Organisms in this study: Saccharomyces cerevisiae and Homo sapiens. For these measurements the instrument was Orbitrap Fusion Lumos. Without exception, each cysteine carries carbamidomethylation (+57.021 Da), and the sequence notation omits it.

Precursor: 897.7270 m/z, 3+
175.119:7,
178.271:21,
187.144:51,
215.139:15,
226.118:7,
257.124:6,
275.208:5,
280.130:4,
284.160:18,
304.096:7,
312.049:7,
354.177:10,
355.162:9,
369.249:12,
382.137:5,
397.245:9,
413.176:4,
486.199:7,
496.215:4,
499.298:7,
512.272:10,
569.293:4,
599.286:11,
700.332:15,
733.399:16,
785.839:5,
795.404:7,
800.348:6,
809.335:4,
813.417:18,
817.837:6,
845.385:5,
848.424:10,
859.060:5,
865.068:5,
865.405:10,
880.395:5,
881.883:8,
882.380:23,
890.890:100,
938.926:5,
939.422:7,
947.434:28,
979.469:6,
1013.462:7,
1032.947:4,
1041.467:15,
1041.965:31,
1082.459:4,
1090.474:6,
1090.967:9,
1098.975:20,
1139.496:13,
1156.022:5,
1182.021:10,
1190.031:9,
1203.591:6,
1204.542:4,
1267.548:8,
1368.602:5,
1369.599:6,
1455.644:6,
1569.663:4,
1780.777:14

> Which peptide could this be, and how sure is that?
{"TLS(+79.97)LDGMLPNNSTQCMDSFSHKK": "98%"}

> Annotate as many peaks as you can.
{"y15^2": 890.890, "a2": 187.144, "y18^2 13C": 1041.965, "y16^2": 947.434, "y15-NH3^2": 882.380, "y19^2": 1098.975, "b8-H3PO4": 813.417, "b3-H3PO4": 284.160, "y6": 733.399, "b7-H3PO4": 700.332, "y18^2": 1041.467, "b2": 215.139, "y15": 1780.777, "y9": 1139.496, "y7": 848.424, "p-H3PO4^3 13C": 865.405, "b5-H3PO4": 512.272, "b4-H3PO4": 397.245, "y21-H3PO4^2": 1190.031, "y10": 1267.548, "y15-H2O^2": 881.883, "y16-NH3^2 13C": 939.422, "y4": 499.298, "internal DGM": 304.096, "y8": 979.469, "y11 13C": 1369.599, "y12": 1455.644, "y11": 1368.602, "y2": 275.208, "p-H3PO4^3": 865.068, "y16-NH3^2": 938.926, "b3": 382.137, "y18-NH3^2": 1032.947, "b6-H3PO4": 569.293, "internal PNNS": 413.176}

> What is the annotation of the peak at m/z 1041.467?
That's y18^2 at m/z 1041.467, in other words the last 18 residues (GMLPNNSTQCMDSFSHKK), charge 2+.

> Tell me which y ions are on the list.
y2, y4, y6, y7, y8, y9, y10, y11, y12, y15, y16, y18 and y19.